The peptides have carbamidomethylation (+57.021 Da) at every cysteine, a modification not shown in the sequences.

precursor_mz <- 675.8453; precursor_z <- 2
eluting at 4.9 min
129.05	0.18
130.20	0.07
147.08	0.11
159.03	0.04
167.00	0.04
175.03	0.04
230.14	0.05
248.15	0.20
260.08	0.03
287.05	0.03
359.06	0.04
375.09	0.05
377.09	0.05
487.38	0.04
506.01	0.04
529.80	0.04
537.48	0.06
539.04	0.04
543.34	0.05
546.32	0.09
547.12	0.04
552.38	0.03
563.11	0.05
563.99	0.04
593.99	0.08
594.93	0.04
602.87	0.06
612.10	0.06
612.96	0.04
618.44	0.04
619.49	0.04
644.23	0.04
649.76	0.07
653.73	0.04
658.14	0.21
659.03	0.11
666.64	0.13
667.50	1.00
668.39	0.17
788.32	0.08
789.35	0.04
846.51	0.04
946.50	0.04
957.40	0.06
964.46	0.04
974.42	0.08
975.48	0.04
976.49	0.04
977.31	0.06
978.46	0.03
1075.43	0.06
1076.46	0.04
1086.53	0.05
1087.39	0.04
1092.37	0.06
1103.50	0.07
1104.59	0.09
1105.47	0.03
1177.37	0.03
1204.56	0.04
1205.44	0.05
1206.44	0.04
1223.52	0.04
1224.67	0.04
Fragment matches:
- 129.05: y1-H2O
- 147.08: y1
- 230.14: y2-H2O
- 248.15: y2
- 260.08: b2
- 377.09: y3
- 546.32: y9++ or b4-NH3
- 563.11: b4
- 593.99: b10-H2O++
- 666.64: p-H2O++
- 788.32: y7
- 789.35: y7 13C
- 946.50: a8
- 957.40: b8-NH3
- 974.42: b8
- 975.48: b8 13C
- 1086.53: b9-NH3
- 1087.39: b9-NH3 13C
- 1103.50: b9
Match: QMFRPGKEETK
How sure: 0.99
PTMs: none | Molecular formula: C58H95N17O18S | Bonds covered: 5 of 10 | Protein's organism: Homo sapiens | Neutral mass: 1349.676 Da

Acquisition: Sample: Homo sapiens. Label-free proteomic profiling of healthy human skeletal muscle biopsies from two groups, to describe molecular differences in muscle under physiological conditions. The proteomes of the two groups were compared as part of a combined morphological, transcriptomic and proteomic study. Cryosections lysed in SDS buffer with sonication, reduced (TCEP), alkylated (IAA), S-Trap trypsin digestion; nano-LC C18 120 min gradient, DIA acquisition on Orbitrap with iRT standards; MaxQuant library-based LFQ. Conditions of this sample: material: skeletal muscle biopsy; clinical group: healthy (no neuromuscular disorder); extract: whole tissue protein lysate, tryptic digest. The enzyme used for digestion was trypsin. Fragmentation was carried out by HCD, with Orbitrap Fusion Lumos as the instrument. Low-resolution MS/MS; allow 0.5 m/z on fragment masses.